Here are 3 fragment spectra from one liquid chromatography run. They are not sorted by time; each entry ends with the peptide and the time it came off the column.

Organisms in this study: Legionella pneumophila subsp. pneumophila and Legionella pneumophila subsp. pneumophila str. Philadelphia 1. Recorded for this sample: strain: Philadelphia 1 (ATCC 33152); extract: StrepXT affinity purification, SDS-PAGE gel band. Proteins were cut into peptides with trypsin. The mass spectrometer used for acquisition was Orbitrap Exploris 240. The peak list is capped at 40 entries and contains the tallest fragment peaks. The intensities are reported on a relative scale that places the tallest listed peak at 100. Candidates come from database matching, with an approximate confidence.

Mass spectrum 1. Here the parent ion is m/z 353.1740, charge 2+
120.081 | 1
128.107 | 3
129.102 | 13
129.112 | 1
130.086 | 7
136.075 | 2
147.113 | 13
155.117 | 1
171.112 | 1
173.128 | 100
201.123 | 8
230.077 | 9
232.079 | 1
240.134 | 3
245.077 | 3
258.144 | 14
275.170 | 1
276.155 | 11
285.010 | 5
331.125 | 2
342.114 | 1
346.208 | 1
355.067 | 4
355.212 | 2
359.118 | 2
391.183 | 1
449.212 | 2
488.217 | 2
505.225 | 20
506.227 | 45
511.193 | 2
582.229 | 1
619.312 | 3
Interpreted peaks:
  129.102 y1-H2O
  130.086 y1-NH3
  147.113 y1
  171.112 int. LG
  173.128 a2
  201.123 b2
  230.077 int. GGD
  240.134 b3-H2O
  245.077 int. DE
  258.144 b3
  276.155 y2
  359.118 int. GGDE
  391.183 y3
  505.225 y5
Best candidate: SLGGDEK
Reliability: 0.95
Runners-up: none in contention
RT (min): 25.3

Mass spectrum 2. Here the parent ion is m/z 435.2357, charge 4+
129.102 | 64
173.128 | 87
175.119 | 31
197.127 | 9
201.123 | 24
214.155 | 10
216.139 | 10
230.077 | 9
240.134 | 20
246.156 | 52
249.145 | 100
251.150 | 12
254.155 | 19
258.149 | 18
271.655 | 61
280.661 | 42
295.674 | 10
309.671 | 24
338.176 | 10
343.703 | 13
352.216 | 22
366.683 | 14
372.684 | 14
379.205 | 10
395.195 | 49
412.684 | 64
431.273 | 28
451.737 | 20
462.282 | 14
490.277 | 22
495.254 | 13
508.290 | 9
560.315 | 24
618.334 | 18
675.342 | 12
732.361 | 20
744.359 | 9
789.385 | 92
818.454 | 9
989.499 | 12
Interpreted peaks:
  173.128 int. IS-CO
  175.119 y1
  201.123 int. IS
  216.139 y3++
  230.077 int. GGD
  240.134 b2-H2O
  246.156 y2
  251.150 int. IH
  271.655 y4-H2O++
  280.661 y4++
  309.671 b5-H2O++
  338.176 y5++
  366.683 y6++
  395.195 y7++
  431.273 y3
  451.737 y8++
  490.277 b4-H2O
  495.254 y9++
  508.290 b4
  560.315 y4
  618.334 b5-H2O
  675.342 y5
  732.361 y6
  789.385 y7
  818.454 b7-H2O
  989.499 y9
Best candidate: EKIHQISLGGDEK(+57.02)AR
Reliability: 0.90
Runners-up: none in contention
RT (min): 23.8

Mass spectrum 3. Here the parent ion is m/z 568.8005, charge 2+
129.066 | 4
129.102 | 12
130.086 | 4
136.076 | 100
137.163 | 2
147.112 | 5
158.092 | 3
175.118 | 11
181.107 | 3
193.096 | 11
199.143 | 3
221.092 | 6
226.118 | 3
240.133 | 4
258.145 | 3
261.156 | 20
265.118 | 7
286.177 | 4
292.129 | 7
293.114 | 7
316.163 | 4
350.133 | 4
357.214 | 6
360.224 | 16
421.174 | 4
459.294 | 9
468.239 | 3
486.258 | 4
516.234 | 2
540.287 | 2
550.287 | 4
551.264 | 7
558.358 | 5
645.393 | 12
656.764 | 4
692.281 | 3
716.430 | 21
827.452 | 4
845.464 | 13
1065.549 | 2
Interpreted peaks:
  129.066 b2
  129.102 y1-H2O
  130.086 y1-NH3
  136.076 imm Y
  147.112 y1
  193.096 int. GY-CO
  199.143 int. VV
  221.092 int. GY
  240.133 int. ASV-H2O
  258.145 int. ASV
  261.156 y2
  265.118 int. YE-CO
  286.177 int. SVV
  292.129 b3
  293.114 int. YE
  350.133 int. GYE
  357.214 int. ASVV
  360.224 y3
  421.174 b4
  459.294 y4
  558.358 y5
  645.393 y6
  716.430 y7
  845.464 y8
  1065.549 y10
Best candidate: AGYEASVVVNK
Reliability: 0.99
Runners-up: none in contention
RT (min): 26.7